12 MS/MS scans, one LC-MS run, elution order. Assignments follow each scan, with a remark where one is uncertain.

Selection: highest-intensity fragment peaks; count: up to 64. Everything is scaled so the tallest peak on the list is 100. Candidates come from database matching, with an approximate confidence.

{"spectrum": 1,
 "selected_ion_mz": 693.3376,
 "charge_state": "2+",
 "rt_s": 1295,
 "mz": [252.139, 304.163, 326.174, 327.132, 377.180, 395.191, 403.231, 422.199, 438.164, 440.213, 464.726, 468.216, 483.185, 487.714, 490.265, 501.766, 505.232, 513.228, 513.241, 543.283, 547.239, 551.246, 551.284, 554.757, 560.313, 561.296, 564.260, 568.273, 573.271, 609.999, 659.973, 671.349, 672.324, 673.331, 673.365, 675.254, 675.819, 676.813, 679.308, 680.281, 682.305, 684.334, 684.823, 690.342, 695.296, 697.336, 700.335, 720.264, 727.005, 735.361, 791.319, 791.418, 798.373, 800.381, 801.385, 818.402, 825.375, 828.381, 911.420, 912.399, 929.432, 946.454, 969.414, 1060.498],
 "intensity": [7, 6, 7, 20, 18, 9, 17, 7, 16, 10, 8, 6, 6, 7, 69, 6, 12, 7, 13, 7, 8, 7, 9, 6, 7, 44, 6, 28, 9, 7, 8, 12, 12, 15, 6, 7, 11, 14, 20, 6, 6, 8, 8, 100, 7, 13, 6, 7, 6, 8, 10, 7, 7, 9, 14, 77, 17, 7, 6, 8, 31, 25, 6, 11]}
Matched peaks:
304.163: y2
403.231: y3
490.265: y4
561.296: y5
690.342: y6
818.402: y7
946.454: y8
1060.498: y9
326.174: b3
440.213: b4
568.273: b5
825.375: b7
543.283: y5-H2O
672.324: y6-H2O
800.381: y7-H2O
801.385: y7-NH3
929.432: y8-NH3
464.726: y8-H2O²⁺
422.199: b4-H2O
551.246: b5-NH3
679.308: b6-NH3
684.334: p-H2O²⁺
684.823: p-NH3²⁺
Peptide call: [Glu->pyro-Glu]-ELTNQQEASVER
P(correct): 0.75

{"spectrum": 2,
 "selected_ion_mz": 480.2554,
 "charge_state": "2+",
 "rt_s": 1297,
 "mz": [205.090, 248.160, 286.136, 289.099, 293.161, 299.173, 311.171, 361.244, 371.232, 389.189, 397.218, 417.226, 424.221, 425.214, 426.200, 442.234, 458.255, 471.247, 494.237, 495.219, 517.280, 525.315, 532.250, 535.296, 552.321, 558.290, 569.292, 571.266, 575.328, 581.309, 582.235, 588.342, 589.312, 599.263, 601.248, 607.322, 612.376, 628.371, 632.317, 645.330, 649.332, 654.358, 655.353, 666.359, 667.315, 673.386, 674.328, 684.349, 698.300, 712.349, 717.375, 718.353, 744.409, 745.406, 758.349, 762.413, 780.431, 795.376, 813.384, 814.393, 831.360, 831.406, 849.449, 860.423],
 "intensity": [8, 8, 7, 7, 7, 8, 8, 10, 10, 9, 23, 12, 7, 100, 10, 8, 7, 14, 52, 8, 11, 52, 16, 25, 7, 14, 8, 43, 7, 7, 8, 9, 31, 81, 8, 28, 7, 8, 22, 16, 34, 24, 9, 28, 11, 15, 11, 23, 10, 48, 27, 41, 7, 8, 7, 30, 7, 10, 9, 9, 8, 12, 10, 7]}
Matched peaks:
248.160: y2
361.244: y3
535.296: y4
649.332: y5
762.413: y6
311.171: b3
425.214: b4
599.263: b5
712.349: b6
813.384: b7
517.280: y4-H2O
632.317: y5-NH3
744.409: y6-H2O
293.161: b3-H2O
582.235: b5-NH3
795.376: b7-H2O
397.218: a4
571.266: a5
684.349: a6
471.247: p-H2O²⁺
Peptide call: QS[Dehydrated]LNC[Propionamide]LTK
P(correct): 0.70

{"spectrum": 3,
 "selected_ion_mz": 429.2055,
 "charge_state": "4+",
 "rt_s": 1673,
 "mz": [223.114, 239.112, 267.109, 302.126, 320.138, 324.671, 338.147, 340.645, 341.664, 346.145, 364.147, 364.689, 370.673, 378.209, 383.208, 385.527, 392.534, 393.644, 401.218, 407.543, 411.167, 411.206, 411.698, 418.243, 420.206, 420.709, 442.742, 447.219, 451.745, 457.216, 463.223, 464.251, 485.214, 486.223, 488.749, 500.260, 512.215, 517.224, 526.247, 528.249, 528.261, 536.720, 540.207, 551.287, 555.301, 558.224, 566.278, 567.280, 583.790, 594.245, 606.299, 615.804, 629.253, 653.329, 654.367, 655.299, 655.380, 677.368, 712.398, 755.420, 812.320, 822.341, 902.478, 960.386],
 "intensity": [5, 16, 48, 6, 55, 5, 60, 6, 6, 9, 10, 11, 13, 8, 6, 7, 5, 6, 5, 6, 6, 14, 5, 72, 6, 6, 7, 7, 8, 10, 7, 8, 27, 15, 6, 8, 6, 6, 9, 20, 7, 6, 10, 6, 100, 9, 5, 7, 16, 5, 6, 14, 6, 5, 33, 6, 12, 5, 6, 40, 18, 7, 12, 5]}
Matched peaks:
418.243: y3
555.301: y4
654.367: y5
755.420: y6
378.209: y6²⁺
902.478: y7
451.745: y7²⁺
500.260: y8²⁺
526.247: y13³⁺
267.109: b2
338.147: b3
485.214: b4
812.320: b7
401.218: y3-NH3
442.742: y7-H2O²⁺
606.299: y10-H2O²⁺
320.138: b3-H2O
239.112: a2
457.216: a4
Peptide call: HEAFETD[Dehydrated]FTVHKDR
P(correct): 0.50
Also possible: HEAFET[Dehydrated]DFTVHKDR (0.25); HEAFE[Dehydrated]TDFTVHKDR (0.15)
From protein: Spectrin alpha chain, non-erythrocytic 1 (SPTAN1, Q13813)

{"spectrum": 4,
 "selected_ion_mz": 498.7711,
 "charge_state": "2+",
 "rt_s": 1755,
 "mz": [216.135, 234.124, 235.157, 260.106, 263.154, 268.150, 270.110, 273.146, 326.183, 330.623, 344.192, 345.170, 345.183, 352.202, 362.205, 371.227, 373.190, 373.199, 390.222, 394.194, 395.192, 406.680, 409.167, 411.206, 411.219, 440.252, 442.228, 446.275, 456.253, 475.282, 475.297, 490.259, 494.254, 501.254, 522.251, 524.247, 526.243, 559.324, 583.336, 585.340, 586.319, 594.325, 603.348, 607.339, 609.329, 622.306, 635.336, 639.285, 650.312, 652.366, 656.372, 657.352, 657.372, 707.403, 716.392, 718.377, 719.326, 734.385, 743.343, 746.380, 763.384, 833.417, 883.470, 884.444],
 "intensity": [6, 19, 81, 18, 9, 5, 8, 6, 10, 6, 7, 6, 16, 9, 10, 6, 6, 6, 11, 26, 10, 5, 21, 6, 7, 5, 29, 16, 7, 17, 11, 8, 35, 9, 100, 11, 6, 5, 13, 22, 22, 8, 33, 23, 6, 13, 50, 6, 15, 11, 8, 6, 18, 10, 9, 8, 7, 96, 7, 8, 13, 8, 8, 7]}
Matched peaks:
362.205: y3
475.282: y4
409.167: b3
522.251: b4
635.336: b5
763.384: b6
216.135: y2-H2O
344.192: y3-H2O
345.183: y3-NH3
746.380: b6-NH3
373.190: b6-H2O²⁺
494.254: a4
607.339: a5
490.259: p-NH3²⁺
Peptide call: AT[Phospho]RILQSK
P(correct): 0.85
PTMs: phosphorylation on T2
Cleavages seen: 4 of 7
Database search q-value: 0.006
From protein: Golgin subfamily A member 5 (GOLGA5, Q8TBA6)

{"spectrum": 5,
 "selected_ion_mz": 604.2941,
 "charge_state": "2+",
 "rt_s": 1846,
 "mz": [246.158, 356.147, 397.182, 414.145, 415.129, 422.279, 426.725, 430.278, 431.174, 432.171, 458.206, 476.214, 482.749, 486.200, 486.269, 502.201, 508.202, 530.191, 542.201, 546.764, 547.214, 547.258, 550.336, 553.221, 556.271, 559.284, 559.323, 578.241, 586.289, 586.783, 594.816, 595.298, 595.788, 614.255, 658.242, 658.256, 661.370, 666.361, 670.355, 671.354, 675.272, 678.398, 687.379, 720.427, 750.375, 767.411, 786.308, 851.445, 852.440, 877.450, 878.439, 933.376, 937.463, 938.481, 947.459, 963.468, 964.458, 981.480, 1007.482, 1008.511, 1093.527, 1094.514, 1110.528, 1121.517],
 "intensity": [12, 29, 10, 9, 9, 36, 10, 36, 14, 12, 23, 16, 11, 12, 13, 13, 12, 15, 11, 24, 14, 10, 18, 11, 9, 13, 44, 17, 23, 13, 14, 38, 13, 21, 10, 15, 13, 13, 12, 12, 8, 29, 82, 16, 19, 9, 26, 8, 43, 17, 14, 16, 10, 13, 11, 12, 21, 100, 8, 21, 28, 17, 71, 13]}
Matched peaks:
422.279: y3
550.336: y4
678.398: y5
852.440: y6
426.725: y6²⁺
981.480: y7
1110.528: y8
356.147: b3
530.191: b4
658.256: b5
786.308: b6
933.376: b7
661.370: y5-NH3
963.468: y7-H2O
964.458: y7-NH3
546.764: y8-H2O²⁺
547.258: y8-NH3²⁺
502.201: a4
595.298: p-H2O²⁺
595.788: p-NH3²⁺
431.174: internal C[Propionamide]QQ
578.241: internal C[Propionamide]QQF
Peptide call: PEEC[Propionamide]QQFKK
P(correct): 0.99
PTMs: propionamide on C4
Cleavages seen: 7 of 8
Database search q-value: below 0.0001
From protein: Septin-7 (SEPTIN7, Q16181)

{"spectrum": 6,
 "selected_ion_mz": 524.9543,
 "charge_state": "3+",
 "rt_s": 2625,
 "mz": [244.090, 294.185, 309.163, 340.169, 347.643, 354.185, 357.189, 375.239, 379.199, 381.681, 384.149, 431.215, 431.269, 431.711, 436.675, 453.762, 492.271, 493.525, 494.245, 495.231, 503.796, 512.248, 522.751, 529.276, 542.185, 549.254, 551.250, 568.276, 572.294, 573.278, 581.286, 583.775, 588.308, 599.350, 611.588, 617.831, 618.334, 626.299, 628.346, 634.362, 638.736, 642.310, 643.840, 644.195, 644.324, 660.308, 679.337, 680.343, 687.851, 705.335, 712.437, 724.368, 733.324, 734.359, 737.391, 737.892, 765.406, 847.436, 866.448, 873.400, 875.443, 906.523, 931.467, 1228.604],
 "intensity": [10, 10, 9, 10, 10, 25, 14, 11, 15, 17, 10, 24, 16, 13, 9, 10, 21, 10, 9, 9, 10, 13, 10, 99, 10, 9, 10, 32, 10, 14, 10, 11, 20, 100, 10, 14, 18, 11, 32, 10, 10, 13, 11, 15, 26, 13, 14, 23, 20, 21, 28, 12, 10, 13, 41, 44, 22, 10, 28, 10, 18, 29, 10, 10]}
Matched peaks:
431.269: y5
599.350: y7
712.437: y8
906.523: y10
453.762: y10²⁺
617.831: y13²⁺
737.391: y16²⁺
568.276: b6
724.368: b8
431.215: b9²⁺
551.250: b6-NH3
618.334: y13²⁺+i
737.892: y16²⁺+i
Peptide call: VGS[Dehydrated]LDNVGHLPAGGAVK
P(correct): 0.80

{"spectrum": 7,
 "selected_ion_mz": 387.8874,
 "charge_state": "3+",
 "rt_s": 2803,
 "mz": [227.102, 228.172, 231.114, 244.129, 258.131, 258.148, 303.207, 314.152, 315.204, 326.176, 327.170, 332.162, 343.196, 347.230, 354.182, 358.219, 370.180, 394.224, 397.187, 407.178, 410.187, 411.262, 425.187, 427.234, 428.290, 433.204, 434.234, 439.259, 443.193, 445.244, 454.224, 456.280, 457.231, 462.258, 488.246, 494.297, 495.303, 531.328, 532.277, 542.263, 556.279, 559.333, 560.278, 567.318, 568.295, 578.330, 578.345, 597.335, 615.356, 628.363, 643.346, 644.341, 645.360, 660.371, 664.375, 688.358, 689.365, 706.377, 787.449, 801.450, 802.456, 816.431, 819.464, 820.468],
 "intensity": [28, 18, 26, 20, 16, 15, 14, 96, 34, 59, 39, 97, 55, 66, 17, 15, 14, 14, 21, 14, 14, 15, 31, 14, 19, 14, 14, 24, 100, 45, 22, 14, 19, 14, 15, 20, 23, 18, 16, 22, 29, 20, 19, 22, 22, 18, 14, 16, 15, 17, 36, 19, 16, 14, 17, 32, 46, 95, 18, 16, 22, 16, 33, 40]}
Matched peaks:
347.230: y3
494.297: y4
706.377: y6
819.464: y7
244.129: b2
343.196: b3
456.280: b4
567.318: b5
228.172: y2-H2O
688.358: y6-H2O
801.450: y7-H2O
227.102: b2-NH3
326.176: b3-NH3
439.259: b4-NH3
315.204: a3
428.290: a4
Peptide call: KDVLE[Dehydrated]TFTVK
P(correct): 0.50
Also possible: KDVLET[Dehydrated]FTVK (0.40)
From protein: CD9 antigen (CD9, P21926)

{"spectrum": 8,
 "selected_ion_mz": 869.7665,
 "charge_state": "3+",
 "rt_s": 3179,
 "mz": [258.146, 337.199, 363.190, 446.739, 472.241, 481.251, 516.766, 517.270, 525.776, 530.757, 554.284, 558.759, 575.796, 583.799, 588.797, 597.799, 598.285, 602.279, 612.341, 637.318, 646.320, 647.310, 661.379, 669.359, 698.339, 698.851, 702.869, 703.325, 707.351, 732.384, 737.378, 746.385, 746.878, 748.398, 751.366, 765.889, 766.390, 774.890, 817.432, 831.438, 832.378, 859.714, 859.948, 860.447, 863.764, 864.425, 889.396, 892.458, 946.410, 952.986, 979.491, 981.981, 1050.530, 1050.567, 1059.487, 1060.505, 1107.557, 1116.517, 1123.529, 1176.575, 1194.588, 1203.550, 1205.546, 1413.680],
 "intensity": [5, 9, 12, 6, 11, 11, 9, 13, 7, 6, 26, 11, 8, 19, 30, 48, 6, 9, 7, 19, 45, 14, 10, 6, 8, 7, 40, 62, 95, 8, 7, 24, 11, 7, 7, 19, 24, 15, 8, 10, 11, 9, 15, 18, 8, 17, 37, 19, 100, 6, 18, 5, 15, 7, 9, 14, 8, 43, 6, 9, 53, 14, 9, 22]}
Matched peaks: none made
Peptide call: none found

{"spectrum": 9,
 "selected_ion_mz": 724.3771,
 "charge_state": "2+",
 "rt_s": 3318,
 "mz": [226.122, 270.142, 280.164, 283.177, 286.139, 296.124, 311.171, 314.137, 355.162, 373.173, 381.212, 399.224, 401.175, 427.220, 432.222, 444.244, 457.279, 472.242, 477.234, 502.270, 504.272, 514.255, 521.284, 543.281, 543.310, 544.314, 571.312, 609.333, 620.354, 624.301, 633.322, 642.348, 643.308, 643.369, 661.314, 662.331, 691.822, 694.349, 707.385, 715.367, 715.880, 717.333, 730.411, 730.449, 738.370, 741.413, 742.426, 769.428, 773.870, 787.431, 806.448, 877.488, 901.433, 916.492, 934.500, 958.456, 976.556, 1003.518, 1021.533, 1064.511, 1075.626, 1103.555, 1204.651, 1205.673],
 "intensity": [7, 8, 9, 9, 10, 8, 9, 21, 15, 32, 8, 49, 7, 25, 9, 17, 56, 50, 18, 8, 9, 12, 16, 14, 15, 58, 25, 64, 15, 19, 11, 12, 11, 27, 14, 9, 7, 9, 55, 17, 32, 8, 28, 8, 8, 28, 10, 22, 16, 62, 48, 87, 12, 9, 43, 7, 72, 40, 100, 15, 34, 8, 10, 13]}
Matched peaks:
457.279: y5
544.314: y6
643.369: y7
730.411: y8
787.431: y9
934.500: y10
1021.533: y11
609.333: y13²⁺
314.137: b3
427.220: b4
514.255: b5
661.314: b6
769.428: y9-H2O
916.492: y10-H2O
1003.518: y11-H2O
502.270: y11-H2O²⁺
296.124: b3-H2O
643.308: b6-H2O
286.139: a3
399.224: a4
633.322: a6
715.367: p-H2O²⁺
311.171: internal PGGV
Peptide call: TET[Dehydrated]ISFGSVSPGGVK
P(correct): 0.60
Also possible: T[Dehydrated]ETISFGSVSPGGVK (0.20); TE[Dehydrated]TISFGSVSPGGVK (0.10)
From protein: Band 4.1-like protein 3 (EPB41L3, Q9Y2J2)

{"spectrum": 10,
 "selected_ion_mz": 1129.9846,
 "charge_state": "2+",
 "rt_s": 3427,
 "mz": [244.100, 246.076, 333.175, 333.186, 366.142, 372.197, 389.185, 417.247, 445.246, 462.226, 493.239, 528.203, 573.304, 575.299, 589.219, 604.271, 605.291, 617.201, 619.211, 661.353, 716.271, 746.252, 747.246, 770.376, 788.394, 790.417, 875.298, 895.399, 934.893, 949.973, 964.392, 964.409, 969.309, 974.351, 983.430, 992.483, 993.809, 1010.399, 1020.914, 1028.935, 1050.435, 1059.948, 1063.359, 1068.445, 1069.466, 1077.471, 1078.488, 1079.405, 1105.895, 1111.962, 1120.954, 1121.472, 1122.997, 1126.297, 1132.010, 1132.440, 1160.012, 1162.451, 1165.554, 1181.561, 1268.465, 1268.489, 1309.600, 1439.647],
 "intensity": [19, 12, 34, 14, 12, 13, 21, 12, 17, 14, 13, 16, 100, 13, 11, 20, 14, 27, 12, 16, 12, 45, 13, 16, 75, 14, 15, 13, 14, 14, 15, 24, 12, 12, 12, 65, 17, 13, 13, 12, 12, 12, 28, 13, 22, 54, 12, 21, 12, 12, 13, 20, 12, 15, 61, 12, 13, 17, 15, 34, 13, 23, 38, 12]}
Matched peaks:
333.175: y3
462.226: y4
1079.405: y9
445.246: b4
573.304: b5
788.394: b7
992.483: b9
1309.600: b12
1162.451: y10-H2O
770.376: b7-H2O
417.247: a4
1121.472: p-NH3²⁺
389.185: internal PYQ
604.271: internal PYQSQ
Peptide call: LAPYQSQGFSTEEDEDEQVS
P(correct): 0.90
PTMs: none
Cleavages seen: 8 of 19
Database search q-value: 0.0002
From protein: Rap guanine nucleotide exchange factor 2 (RAPGEF2, Q9Y4G8)

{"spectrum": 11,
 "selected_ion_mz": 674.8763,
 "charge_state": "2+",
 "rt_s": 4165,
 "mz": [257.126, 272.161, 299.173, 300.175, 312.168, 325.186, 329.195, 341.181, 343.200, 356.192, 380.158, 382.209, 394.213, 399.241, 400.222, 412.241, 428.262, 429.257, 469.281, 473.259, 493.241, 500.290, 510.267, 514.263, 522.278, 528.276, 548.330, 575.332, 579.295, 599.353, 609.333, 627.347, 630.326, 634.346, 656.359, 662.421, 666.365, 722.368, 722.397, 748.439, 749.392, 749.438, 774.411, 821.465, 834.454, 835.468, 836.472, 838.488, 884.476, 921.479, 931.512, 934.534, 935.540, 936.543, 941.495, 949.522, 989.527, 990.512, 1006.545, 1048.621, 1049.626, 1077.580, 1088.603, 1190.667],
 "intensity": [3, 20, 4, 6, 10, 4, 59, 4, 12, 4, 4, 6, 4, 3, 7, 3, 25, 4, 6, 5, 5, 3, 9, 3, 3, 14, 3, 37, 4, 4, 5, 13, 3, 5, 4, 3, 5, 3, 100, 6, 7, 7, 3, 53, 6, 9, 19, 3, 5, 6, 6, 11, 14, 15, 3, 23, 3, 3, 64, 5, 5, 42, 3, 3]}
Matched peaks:
329.195: y3
428.262: y4
575.332: y5
722.397: y6
821.465: y7
949.522: y8
1006.545: y9
1077.580: y10
1190.667: y11
272.161: b3
343.200: b4
400.222: b5
528.276: b6
627.347: b7
774.411: b8
921.479: b9
312.168: y3-NH3
989.527: y9-NH3
325.186: b4-H2O
382.209: b5-H2O
510.267: b6-H2O
609.333: b7-H2O
599.353: a7
666.365: p-NH3²⁺
257.126: internal AGQ
356.192: internal AGQV
394.213: internal VFF
Peptide call: SALAGQVFFVPGR
P(correct): 0.99
PTMs: none
Cleavages seen: 9 of 12
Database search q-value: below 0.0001
From protein: Hyaluronan and proteoglycan link protein 2 (HAPLN2, Q9GZV7)

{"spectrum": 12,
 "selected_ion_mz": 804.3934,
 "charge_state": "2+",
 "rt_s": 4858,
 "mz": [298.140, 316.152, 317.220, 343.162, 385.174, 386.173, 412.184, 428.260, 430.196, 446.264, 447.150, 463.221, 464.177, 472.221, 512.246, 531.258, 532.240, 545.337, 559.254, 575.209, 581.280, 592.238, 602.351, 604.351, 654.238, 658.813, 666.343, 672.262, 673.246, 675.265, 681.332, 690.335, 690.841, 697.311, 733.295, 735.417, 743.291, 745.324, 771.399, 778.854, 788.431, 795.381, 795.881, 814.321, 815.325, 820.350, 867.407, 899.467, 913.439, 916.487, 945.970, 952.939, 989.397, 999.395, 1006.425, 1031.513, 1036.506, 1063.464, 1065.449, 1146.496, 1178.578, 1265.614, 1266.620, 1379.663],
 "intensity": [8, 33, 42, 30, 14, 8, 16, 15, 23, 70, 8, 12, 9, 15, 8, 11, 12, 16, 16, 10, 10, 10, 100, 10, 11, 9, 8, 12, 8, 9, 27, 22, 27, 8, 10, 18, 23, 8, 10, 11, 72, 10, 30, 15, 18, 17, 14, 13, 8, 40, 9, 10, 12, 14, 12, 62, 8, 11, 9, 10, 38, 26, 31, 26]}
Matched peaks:
317.220: y3
446.264: y4
545.337: y5
602.351: y6
788.431: y7
916.487: y8
1031.513: y9
1178.578: y10
1265.614: y11
1379.663: y12
690.335: y12²⁺
343.162: b3
430.196: b4
820.350: b7
1006.425: b8
1063.464: b9
771.399: y7-NH3
899.467: y8-NH3
581.280: y10-NH3²⁺
681.332: y12-H2O²⁺
412.184: b4-H2O
559.254: b5-H2O
675.265: b6-NH3
989.397: b8-NH3
795.381: p-H2O²⁺
795.881: p-NH3²⁺
464.177: internal NSFD
472.221: internal WGVE
690.841: y12²⁺+i
1266.620: y11+i
Peptide call: DINSFDQWGVELGK
P(correct): 0.99
PTMs: none
Cleavages seen: 10 of 13
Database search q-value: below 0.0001
From protein: Glucose-6-phosphate isomerase (GPI, P06744)

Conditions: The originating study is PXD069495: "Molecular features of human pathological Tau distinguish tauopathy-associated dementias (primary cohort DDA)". Species of origin: Homo sapiens. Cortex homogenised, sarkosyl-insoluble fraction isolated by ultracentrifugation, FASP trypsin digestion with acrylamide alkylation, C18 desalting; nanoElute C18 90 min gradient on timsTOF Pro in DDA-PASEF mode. Sample conditions: material: cerebral cortex; clinical group: Alzheimer disease; extract: sarkosyl-insoluble fraction. Digestion was done with trypsin. Instrument used: timsTOF Pro.